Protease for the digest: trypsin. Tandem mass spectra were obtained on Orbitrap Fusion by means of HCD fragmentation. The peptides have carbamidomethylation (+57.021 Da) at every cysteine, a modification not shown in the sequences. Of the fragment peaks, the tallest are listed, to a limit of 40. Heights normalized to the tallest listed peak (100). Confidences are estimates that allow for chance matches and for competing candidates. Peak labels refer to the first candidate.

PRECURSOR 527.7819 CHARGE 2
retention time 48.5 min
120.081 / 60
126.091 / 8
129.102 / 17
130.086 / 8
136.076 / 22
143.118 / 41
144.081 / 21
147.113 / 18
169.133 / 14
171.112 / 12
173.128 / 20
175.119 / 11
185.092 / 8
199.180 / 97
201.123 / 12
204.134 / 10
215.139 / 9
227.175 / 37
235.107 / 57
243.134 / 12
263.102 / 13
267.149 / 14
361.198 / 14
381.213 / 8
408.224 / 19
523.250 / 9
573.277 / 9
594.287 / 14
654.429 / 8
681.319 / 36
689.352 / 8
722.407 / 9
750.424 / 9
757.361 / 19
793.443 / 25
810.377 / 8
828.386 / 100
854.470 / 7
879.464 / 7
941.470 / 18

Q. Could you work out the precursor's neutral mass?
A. (m/z − 1.00728) × 2 = 1053.549 Da.

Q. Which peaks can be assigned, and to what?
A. y1 +K = 147.113 | y2 +G = 204.134 | y4 +GF = 408.224 | y5 +D = 523.250 | y6 +A = 594.287 | y7 +S = 681.319 | y8 +F = 828.386 | y9 +L = 941.470 | b2 +IL = 227.175 | y1-18 = 129.102 | y1-17 = 130.086 | y8-18 = 810.377 | a2 = 199.180 | internal FS = 235.107 | immonium F = 120.081

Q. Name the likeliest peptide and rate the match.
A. ILFSADGFGK, very strong

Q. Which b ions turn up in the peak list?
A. b2.

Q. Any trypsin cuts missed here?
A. Count: 0.

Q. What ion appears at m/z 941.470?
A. m/z: 941.470 | Ion: y9 | Description: the last 9 residues (LFSADGFGK), charge 1+

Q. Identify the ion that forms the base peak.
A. You are looking at y8 at m/z 828.386, which corresponds to the last 8 residues (FSADGFGK), charge 1+.